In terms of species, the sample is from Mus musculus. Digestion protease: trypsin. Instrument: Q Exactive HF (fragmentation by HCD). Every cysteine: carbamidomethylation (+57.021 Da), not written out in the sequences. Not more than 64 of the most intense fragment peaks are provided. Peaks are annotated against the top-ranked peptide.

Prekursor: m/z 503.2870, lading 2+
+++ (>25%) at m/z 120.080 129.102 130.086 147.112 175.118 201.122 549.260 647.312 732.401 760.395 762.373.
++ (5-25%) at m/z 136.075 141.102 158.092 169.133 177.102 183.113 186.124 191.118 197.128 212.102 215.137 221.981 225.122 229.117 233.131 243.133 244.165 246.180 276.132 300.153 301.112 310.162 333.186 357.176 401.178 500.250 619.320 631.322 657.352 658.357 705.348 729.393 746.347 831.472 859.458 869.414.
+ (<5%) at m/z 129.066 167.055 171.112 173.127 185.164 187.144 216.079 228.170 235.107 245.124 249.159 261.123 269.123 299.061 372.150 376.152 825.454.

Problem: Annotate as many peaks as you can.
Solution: 147.112 = y1; 246.180 = y2; 401.178 = b3; 647.312 = b5; 760.395 = b6; 859.458 = b7; 129.102 = y1-18; 130.086 = y1-17; 228.170 = y2-18; 269.123 = b2-17; 619.320 = a5; 732.401 = a6; 831.472 = a7; 120.080 = imm F

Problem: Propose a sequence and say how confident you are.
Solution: ERDVFLVK
Confidence: firm, 98%

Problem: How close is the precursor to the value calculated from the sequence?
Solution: Error in ppm: -6.0 (calculated m/z 503.2900).

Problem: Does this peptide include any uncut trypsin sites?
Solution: Yes, 1; the enzyme did not cut after R2.

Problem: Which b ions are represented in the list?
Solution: b3, b5, b6 and b7.

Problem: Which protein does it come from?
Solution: Set1/Ash2 histone methyltransferase complex subunit ASH2 (Ash2l, Q91X20), residues 225 to 232.